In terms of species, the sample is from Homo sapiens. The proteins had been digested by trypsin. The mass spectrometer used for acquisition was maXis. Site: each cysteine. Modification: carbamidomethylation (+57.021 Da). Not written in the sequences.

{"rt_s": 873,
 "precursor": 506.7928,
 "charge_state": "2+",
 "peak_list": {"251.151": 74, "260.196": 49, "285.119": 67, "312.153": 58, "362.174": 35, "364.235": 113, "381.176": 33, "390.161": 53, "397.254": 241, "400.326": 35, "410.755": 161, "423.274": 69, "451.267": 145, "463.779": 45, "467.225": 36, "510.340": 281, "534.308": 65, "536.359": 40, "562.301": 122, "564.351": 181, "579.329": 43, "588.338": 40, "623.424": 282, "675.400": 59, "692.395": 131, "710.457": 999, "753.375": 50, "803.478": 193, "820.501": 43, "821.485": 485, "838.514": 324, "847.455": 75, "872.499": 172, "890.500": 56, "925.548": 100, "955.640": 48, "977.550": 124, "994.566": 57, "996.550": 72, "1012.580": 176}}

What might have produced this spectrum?
SSISQIHKI - 0.99

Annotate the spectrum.
260.196 is y2; 397.254 is y3; 410.755 is y7-18^2; 510.340 is y4; 820.501 is y7-18; 821.485 is y7-17; 838.514 is y7; 925.548 is y8; 1012.580 is p